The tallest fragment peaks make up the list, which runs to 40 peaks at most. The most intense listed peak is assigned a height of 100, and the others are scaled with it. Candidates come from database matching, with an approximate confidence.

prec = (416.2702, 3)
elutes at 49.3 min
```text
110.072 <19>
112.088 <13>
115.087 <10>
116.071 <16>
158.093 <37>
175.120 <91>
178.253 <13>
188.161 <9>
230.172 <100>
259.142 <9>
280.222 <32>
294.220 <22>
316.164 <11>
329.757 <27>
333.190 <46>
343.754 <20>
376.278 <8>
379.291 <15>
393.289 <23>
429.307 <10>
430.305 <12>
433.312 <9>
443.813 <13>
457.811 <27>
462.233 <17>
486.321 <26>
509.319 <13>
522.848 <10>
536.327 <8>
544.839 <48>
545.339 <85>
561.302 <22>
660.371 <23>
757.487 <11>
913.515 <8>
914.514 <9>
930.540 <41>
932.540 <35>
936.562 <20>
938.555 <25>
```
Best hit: (tmt)-K(tmt)VVEGTR [99%]
Precursor error: +6.2 ppm
Intensity explained: 49%
Backbone bonds with an ion: 6 of 6
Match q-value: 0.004
Taxon: Desulfitobacterium hafniense
Cleavage: one end was not made by the enzyme
Peak identities: imm R-NH3 112.088; y1-NH3 158.093; y1 175.120; whole tag 230.172; y2-NH3 259.142; b1++ 294.220; y3-NH3 316.164; y3 333.190; b2++ 343.754; b3++ 393.289; b4++ 457.811; y4 462.233; b5++ 486.321; y5 561.302; y6 660.371

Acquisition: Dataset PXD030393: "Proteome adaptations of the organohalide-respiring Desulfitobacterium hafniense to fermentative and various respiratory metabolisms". Source organism: Desulfitobacterium hafniense DCB-2. Sample details: strain: DCB-2; material: cells; extract: OFF-Gel peptide fraction; fraction: 12. Proteins were cut into peptides with trypsin. Instrument = Orbitrap Fusion Lumos; fragmentation = HCD.